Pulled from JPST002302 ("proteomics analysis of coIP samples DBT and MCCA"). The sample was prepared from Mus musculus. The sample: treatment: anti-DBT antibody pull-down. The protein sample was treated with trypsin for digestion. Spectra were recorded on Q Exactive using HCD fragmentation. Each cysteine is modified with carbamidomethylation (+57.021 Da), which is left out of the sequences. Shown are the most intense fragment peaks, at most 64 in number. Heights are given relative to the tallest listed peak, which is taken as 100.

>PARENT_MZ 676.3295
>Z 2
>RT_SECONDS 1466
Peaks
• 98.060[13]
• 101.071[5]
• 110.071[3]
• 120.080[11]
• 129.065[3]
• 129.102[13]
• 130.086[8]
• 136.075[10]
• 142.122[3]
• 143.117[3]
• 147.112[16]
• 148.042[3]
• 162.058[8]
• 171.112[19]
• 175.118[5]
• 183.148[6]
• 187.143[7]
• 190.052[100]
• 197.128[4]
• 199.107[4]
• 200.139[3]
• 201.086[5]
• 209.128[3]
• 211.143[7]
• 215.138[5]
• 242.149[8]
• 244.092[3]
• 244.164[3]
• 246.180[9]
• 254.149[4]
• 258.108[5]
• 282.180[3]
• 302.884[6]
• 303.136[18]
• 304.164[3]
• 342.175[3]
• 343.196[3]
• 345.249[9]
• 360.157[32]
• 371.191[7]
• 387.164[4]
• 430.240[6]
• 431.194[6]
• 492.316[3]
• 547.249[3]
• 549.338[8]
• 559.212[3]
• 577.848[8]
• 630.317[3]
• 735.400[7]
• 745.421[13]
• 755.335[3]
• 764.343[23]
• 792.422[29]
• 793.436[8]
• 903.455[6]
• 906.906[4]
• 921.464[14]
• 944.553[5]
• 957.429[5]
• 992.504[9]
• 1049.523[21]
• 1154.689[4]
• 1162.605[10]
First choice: (+42.01)-M(+15.99)LGAEGGEGFVVK [0.99]
Modifications: acetylation on the N-terminus and oxidation on M1
Chemical formula: C59H94N14O20S
Cleavages seen: 11 of 12
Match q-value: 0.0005
Observed mass: 1350.644 Da
Order not fixed by the main ion series: G7-E8
Peaks accounted for: 101.071 [GA-CO internal], 120.080 [imm F], 129.065 [GA internal], 129.102 [y1-H2O], 130.086 [y1-NH3], 143.117 [LG-CO internal], 147.112 [y1], 162.058 [a1], 171.112 [LG internal], 190.052 [b1], 201.086 [AE internal], 242.149 [LGA internal], 244.092 [EGG internal], 246.180 [y2], 258.108 [GAE internal], 303.136 [b2], 304.164 [GFV internal], 345.249 [y3], 360.157 [b3], 371.191 [LGAE internal], 431.194 [b4], 492.316 [y4], 549.338 [y5], 735.400 [y7], 792.422 [y8], 903.455 [y9-H2O], 921.464 [y9], 992.504 [y10], 1049.523 [y11], 1162.605 [y12]